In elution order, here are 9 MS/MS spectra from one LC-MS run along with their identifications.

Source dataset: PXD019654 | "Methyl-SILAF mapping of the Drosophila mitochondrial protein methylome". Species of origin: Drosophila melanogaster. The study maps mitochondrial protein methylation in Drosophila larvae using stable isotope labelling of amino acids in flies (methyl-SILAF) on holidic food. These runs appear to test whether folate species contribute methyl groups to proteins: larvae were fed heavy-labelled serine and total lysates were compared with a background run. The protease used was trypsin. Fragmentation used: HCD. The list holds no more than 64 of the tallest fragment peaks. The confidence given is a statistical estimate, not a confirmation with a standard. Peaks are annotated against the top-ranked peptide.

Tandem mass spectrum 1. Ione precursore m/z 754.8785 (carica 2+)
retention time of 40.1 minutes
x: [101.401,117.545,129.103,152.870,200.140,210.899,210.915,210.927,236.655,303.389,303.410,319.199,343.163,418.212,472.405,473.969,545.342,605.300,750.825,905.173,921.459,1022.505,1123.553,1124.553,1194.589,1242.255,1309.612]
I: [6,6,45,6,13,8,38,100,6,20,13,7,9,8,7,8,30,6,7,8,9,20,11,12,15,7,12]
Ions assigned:
y3 +TAK: 319.199
y9: 921.459
y10 +T: 1022.505
y11 +T: 1123.553
y12 +A: 1194.589
y13 +D: 1309.612
b2 +AK: 200.140
y1-18: 129.103
y11 13C: 1124.553
Interpretation: AKDATTTEAATETAK
Chance of being right: 90%
Mods: none; Error: +3.9 ppm; Matched intensity: 33%; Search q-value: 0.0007; From protein: Leucine-rich PPR motif-containing protein, mitochondrial (bsf, Q9VJ86); Organism: Drosophila melanogaster

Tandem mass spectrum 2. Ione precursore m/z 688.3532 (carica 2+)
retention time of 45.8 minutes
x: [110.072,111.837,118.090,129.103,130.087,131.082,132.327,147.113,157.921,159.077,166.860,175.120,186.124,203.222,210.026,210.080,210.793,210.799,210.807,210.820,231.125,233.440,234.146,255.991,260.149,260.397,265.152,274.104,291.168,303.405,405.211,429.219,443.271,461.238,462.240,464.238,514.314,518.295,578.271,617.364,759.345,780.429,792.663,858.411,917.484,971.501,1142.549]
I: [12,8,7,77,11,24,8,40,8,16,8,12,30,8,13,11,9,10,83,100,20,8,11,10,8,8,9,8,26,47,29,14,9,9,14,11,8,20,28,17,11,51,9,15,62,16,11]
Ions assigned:
y1 +K: 147.113
y2 +S: 234.146
y3 +G: 291.168
y4 +N: 405.211
y5 +L: 518.295
y6 +V: 617.364
y7 +Y: 780.429
y8 +H: 917.484
b2 +SA: 159.077
b3 +D: 274.104
b7: 759.345
b8 +V: 858.411
b9 +L: 971.501
y1-18: 129.103
y1-17: 130.087
b6-18: 578.271
a2: 131.082
internal GK: 186.124
immonium H: 110.072
Interpretation: SADGKHYVLNGSK
Chance of being right: 99%
Mods: none; Error: +1.9 ppm; Matched intensity: 51%; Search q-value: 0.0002

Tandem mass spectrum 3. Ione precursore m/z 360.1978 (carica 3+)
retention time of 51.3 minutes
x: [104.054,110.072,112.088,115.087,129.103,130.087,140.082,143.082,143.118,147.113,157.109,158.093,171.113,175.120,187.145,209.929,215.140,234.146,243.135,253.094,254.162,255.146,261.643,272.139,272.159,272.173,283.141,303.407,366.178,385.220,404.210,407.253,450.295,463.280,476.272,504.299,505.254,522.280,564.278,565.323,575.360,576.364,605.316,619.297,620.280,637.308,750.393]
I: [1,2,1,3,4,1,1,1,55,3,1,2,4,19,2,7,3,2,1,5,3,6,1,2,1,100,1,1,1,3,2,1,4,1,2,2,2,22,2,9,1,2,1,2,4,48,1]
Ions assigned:
y1 +R: 175.120
y2 +P: 272.173
b2 +GI: 171.113
b7^2+: 404.210
y1-18: 157.109
y1-17: 158.093
y2-18: 254.162
y2-17: 255.146
a2: 143.118
internal DH: 253.094
internal IDH: 366.178
internal IRD: 385.220
internal HIR: 407.253
internal DHIR: 522.280
immonium H: 110.072
immonium R-17: 112.088
Interpretation: GIDHIRDPR
Chance of being right: 85%
Mods: none; Error: +3.4 ppm; Matched intensity: 65%; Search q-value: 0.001; From protein: Malic enzyme (Men-b, E1JIZ4); Organism: Drosophila melanogaster

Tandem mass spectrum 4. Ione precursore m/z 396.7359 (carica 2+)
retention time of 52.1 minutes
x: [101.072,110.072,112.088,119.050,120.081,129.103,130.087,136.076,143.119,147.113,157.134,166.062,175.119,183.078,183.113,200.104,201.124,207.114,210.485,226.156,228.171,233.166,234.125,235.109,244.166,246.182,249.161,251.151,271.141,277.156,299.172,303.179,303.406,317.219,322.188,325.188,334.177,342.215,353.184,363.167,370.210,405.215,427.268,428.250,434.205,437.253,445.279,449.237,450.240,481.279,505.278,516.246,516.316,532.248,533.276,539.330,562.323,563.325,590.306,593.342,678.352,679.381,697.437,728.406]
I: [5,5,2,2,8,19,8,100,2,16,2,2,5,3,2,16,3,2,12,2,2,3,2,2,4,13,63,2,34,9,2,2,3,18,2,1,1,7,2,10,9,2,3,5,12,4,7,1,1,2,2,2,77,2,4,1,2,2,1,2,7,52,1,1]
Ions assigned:
y1 +K: 147.113
y2 +V: 246.182
y3 +A: 317.219
y4 +Q: 445.279
y5 +A: 516.316
y6 +Y: 679.381
b2 +LY: 277.156
y1-18: 129.103
y1-17: 130.087
y2-18: 228.171
y4-18: 427.268
y4-17: 428.250
a2: 249.161
internal AQ: 200.104
internal YA-28: 207.114
internal YA: 235.109
internal AQA: 271.141
internal QAV: 299.172
internal YAQ: 363.167
internal AQAV: 370.210
internal YAQA: 434.205
immonium Q: 101.072
immonium Y: 136.076
Interpretation: LYAQAVK
Chance of being right: 99%
Mods: none; Error: +3.9 ppm; Matched intensity: 81%; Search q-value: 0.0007; From protein: Protoporphyrinogen oxidase (Ppox, Q9U8D0); Organism: Drosophila melanogaster

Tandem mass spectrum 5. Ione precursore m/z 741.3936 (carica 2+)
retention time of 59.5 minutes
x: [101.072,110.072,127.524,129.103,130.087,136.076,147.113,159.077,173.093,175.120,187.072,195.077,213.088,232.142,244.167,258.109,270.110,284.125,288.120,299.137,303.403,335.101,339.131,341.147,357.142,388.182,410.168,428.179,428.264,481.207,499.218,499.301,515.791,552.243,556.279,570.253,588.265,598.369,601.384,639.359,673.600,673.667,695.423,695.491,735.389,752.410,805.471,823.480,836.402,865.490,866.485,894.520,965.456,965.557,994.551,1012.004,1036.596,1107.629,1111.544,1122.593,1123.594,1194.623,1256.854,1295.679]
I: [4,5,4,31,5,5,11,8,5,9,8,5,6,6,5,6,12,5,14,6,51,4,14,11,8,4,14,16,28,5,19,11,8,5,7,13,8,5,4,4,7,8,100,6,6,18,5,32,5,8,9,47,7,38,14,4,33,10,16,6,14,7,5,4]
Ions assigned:
y1 +R: 175.120
y2 +G: 232.142
y4 +PV: 428.264
y5 +A: 499.301
y6 +V: 598.369
y7 +P: 695.423
y8 +Q: 823.480
y9 +A: 894.520
y10 +A: 965.557
y11 +A: 1036.596
y12 +A: 1107.629
b3 +ETG: 288.120
b7: 588.265
b2-18: 213.088
b3-18: 270.110
b4-18: 357.142
b5-18: 428.179
b6-18: 499.218
b7-18: 570.253
internal TG: 159.077
immonium Q: 101.072
Interpretation: ETGSAAAAQPVAPVGR
Chance of being right: 99%
Mods: none; Error: +6.2 ppm; Matched intensity: 53%; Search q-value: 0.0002; From protein: RE23670p (Dmel\CG10914, Q8SZ15); Organism: Drosophila melanogaster

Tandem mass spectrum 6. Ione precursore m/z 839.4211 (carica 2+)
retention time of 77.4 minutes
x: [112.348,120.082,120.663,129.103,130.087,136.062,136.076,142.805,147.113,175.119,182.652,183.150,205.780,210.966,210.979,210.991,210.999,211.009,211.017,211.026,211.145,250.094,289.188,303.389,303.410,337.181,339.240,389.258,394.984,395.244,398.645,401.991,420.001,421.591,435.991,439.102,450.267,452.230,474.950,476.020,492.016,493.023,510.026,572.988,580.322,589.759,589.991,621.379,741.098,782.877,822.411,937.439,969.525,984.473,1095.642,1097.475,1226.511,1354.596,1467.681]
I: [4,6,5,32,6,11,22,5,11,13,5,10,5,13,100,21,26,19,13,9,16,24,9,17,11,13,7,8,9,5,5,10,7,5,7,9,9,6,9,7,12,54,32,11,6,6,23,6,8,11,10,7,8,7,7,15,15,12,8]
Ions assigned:
y1 +R: 175.119
y3 +NY: 452.230
y6 +QIE: 822.411
y7 +D: 937.439
y8 +C(cam): 1097.475
y9 +E: 1226.511
y10 +K: 1354.596
y11 +I: 1467.681
y12^2+ +P: 782.877
b2 +IP: 211.145
a2: 183.150
immonium Y: 136.076
Interpretation: IPIKEC(cam)DQIENYR
Chance of being right: 99%
Mods: carbamidomethylation on C6; Error: +5.0 ppm; Matched intensity: 19%; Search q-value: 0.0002

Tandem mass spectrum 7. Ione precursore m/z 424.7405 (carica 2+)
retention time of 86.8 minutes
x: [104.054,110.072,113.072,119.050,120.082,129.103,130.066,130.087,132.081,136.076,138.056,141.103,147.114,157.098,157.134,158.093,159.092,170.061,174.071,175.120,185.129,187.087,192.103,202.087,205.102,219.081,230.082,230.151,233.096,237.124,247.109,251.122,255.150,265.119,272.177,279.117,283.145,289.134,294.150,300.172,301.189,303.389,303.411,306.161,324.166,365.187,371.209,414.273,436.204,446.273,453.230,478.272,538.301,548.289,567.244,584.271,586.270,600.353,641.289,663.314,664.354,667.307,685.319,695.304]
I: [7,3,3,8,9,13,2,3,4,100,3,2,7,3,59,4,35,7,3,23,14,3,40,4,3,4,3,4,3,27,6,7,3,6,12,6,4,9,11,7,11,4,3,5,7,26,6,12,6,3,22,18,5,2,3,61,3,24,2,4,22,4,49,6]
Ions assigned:
y1 +K: 147.114
y2 +M(ox): 294.150
y3 +A: 365.187
y4 +I: 478.272
y5 +W: 664.354
b2 +AL: 185.129
b3 +W: 371.209
y1-18: 129.103
y1-17: 130.087
y2-64: 230.151
y3-64: 301.189
y4-64: 414.273
y5-64: 600.353
y5-17^2+: 324.166
a2: 157.134
immonium M: 104.054
immonium W: 159.092
Interpretation: ALWIAM(ox)K
Chance of being right: 99%
Mods: oxidation on M6; Error: +4.5 ppm; Matched intensity: 35%; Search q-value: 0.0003; From protein: Glutathione S transferase T1 (GstT1, Q7K0B6); Organism: Drosophila melanogaster

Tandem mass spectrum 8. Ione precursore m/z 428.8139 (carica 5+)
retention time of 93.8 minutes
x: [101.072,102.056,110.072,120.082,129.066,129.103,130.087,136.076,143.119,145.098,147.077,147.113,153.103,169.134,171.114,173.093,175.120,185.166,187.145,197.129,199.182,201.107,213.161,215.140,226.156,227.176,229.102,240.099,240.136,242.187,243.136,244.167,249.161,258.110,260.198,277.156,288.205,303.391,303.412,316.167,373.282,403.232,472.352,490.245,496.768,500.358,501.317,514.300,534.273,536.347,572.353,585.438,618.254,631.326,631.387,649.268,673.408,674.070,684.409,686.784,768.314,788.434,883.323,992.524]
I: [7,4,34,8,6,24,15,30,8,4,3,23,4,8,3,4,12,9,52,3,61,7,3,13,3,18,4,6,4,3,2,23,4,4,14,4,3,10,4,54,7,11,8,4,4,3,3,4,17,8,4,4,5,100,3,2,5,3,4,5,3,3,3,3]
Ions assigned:
y1 +K: 147.113
y2 +L: 260.198
y3 +L: 373.282
y3^2+: 187.145
y4 +Y: 536.347
y5 +H: 673.408
y6 +D: 788.434
y8 +GF: 992.524
y8^2+: 496.768
b2 +TL: 215.140
y1-18: 129.103
y1-17: 130.087
y2-18: 242.187
b2-18: 197.129
immonium Q: 101.072
immonium E: 102.056
immonium H: 110.072
immonium F: 120.082
immonium Y: 136.076
Interpretation: TLEQIHEC(cam)HGFDHYLLK
Chance of being right: 99%
Mods: carbamidomethylation on C8; Error: +5.8 ppm; Matched intensity: 36%; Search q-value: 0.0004; From protein: Large ribosomal subunit protein bL28m (mRpL28, Q9VMX0); Organism: Drosophila melanogaster

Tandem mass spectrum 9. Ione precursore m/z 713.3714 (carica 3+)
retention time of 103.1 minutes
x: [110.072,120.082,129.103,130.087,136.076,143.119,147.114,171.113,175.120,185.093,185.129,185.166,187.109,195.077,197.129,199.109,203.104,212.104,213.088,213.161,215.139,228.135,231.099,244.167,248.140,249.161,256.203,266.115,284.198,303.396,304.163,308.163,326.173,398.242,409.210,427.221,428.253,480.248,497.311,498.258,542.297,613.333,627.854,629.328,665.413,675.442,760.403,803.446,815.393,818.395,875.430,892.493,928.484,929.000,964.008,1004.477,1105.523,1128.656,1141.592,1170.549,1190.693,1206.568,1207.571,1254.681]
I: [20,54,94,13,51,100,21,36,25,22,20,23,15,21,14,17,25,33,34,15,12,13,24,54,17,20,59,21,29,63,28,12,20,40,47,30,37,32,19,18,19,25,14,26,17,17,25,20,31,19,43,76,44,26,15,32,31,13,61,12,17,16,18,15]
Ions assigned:
y1 +R: 175.120
y8: 892.493
y11 +GLK: 1190.693
y15^2+: 803.446
y18^2+ +ASY: 964.008
b2 +NP: 212.104
b2-17: 195.077
b3-17: 266.115
immonium Y: 136.076
Interpretation: NPASYC(cam)GVVGLKPTYGLVSR
Chance of being right: 90%
Mods: carbamidomethylation on C6; Error: -3.1 ppm; Matched intensity: 15%; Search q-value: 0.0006; From protein: Glutamyl-tRNA(Gln) amidotransferase subunit A, mitochondrial (GatA, Q9VE09); Organism: Drosophila melanogaster